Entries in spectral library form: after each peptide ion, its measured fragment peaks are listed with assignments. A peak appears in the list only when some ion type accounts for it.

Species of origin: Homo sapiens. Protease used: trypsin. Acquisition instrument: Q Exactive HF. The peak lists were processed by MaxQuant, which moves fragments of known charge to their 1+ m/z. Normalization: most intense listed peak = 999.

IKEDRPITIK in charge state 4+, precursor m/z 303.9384
102.055(24) (E immonium)
112.087(22) (R-NH3 immonium)
129.102(999) (y1-H2O+)
130.086(481) (y1-NH3+)
147.113(655) (y1+)
181.126(21) (y3++)
225.160(31) (b2-NH3+)
242.186(72) (b2+)
260.197(228) (y2+)
361.244(167) (y3+)
401.177(46) (internal EDR)
421.758(29) (y7++)
498.230(33) (internal EDRP)
642.354(188) (b5+)
711.414(707) (a6+)
722.383(37) (b6-NH3+)
727.482(40) (y6+)
739.409(269) (b6+)
824.498(656) (y7-H2O+)
852.493(130) (b7+)
925.547(40) (a8+)
935.531(28) (b8-H2O+)
953.540(107) (b8+)
971.551(288) (y8+)
1082.619(536) (y9-NH3+)
1099.646(165) (y9+)
Match confidence: confident

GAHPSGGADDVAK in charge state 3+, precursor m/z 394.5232
101.071(247) (a2+)
101.108(35) (K immonium)
110.072(710) (H immonium)
115.050(29) (internal GG)
129.066(190) (b2+)
129.102(680) (y1-H2O+)
130.086(277) (y1-NH3+)
147.113(540) (y1+)
157.097(23) (internal PS-CO)
159.076(92) (internal AD-CO)
185.092(41) (internal PS)
187.071(117) (internal AD)
187.108(72) (internal DV-CO)
200.139(113) (y2-H2O+)
201.123(55) (y2-NH3+)
203.066(58) (internal DD-CO)
209.103(57) (internal AH)
215.103(92) (internal DV)
218.150(807) (y2+)
231.061(97) (internal DD)
235.119(128) (internal HP)
245.114(35) (b6-H2O++)
248.114(199) (b3-H2O+)
266.125(626) (b3+)
299.135(65) (internal PSGG)
302.098(72) (internal ADD)
317.218(461) (y3+)
330.129(193) (internal DDV)
401.166(81) (internal ADDV)
432.199(39) (b5-H2O+)
432.245(467) (y4+)
450.209(68) (b5+)
479.235(51) (a6+)
485.198(36) (internal PSGGAD)
489.220(47) (b6-H2O+)
507.231(144) (b6+)
529.261(101) (y5-H2O+)
536.258(124) (a7+)
546.241(98) (b7-H2O+)
547.272(999) (y5+)
564.252(976) (b7+)
607.294(34) (a8+)
618.308(172) (y6+)
635.289(242) (b8+)
675.328(40) (y7+)
750.316(41) (b9+)
819.387(23) (y9+)
865.342(61) (b10+)
Match confidence: confident

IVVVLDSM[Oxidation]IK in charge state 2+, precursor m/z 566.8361
129.102(115) (y1-H2O+)
130.086(45) (y1-NH3+)
147.113(69) (y1+)
185.165(999) (a2+)
213.160(859) (b2+)
260.197(45) (y2+)
312.228(251) (b3+)
383.301(22) (a4+)
411.296(50) (b4+)
430.266(60) (y4-CH4SO+)
463.185(42) (internal LDSM[Oxidation])
494.264(175) (y4+)
545.293(68) (y5-CH4SO+)
609.291(182) (y5+)
658.377(210) (y6-CH4SO+)
722.375(499) (y6+)
757.446(276) (y7-CH4SO+)
821.443(382) (y7+)
856.514(486) (y8-CH4SO+)
920.512(556) (y8+)
1019.579(47) (y9+)
Match confidence: confident

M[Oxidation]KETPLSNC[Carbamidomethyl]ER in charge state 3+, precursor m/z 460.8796
102.055(135) (E immonium)
112.087(36) (R-NH3 immonium)
133.043(50) (C(cam) immonium)
158.092(55) (y1-NH3+)
175.119(344) (y1+)
232.599(32) (y3++)
276.137(48) (b2+)
304.161(69) (y2+)
429.199(31) (y7-H2O++)
442.229(49) (b4-CH4SO+)
464.192(166) (y3+)
488.217(90) (b4-H2O+)
506.228(373) (b4+)
561.208(61) (y4-NH3+)
575.285(131) (a5+)
578.235(356) (y4+)
585.269(110) (b5-H2O+)
603.280(150) (b5+)
647.257(49) (y5-H2O+)
648.239(114) (y5-NH3+)
665.267(999) (y5+)
778.351(80) (y6+)
Match confidence: confident

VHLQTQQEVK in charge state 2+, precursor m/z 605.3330
101.071(24) (Q immonium)
102.055(26) (E immonium)
110.072(156) (H immonium)
129.102(108) (y1-H2O+)
130.086(81) (y1-NH3+)
147.113(162) (y1+)
209.140(166) (a2+)
223.155(26) (internal HL-CO)
228.171(16) (y2-H2O+)
237.134(927) (b2+)
240.098(25) (internal QE-H2O)
242.150(27) (internal LQ)
246.181(138) (y2+)
251.150(83) (internal HL)
258.109(30) (internal QE)
350.218(286) (b3+)
357.177(21) (internal QEV)
357.214(25) (y3-H2O+)
358.172(22) (internal QTQ)
375.224(31) (y3+)
379.208(20) (internal HLQ)
471.256(13) (internal LQTQ)
478.278(34) (b4+)
485.270(17) (y4-H2O+)
486.256(14) (y4-NH3+)
487.215(32) (internal TQQE)
503.283(33) (y4+)
546.794(21) (y9-H2O++)
561.314(18) (b5-H2O+)
579.324(24) (b5+)
596.328(18) (precursor-H2O++)
596.822(18) (precursor-NH3++)
631.340(48) (y5+)
707.384(27) (b6+)
732.389(205) (y6+)
835.441(27) (b7+)
842.435(22) (y7-H2O+)
843.419(119) (y7-NH3+)
860.446(347) (y7+)
955.519(11) (y8-H2O+)
956.505(43) (y8-NH3+)
964.484(137) (b8+)
973.531(913) (y8+)
1063.551(35) (b9+)
1110.590(660) (y9+)
1209.658(999) (precursor+)
Match confidence: confident